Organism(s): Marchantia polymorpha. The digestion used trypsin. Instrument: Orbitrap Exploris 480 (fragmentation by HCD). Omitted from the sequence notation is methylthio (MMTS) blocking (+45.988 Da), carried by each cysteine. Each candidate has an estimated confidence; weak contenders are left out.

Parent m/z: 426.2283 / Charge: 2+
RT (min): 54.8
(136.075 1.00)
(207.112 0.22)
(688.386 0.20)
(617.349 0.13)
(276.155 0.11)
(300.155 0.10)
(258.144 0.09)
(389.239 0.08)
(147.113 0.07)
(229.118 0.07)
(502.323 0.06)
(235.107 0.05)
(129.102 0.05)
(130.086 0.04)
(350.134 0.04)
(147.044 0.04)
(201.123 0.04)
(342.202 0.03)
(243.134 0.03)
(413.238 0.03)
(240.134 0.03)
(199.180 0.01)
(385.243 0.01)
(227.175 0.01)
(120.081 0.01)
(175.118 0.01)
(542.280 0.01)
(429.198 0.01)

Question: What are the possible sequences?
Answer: {"YADLLEK": 0.99}

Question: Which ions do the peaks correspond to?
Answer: y1-H2O = 129.102; y1-NH3 = 130.086; imm Y = 136.075; y1 = 147.113; internal LL-CO = 199.180; internal DL-CO = 201.123; a2 = 207.112; internal LL = 227.175; internal DL = 229.118; b2 = 235.107; internal LE = 243.134; y2-H2O = 258.144; y2 = 276.155; internal ADL = 300.155; internal DLL = 342.202; b3 = 350.134; y3 = 389.239; internal ADLL = 413.238; y4 = 502.323; y5 = 617.349; y6 = 688.386

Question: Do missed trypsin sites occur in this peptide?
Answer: No, none.

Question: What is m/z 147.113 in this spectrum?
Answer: The peak at m/z 147.113 is y1: the last residue (K), charge 1+.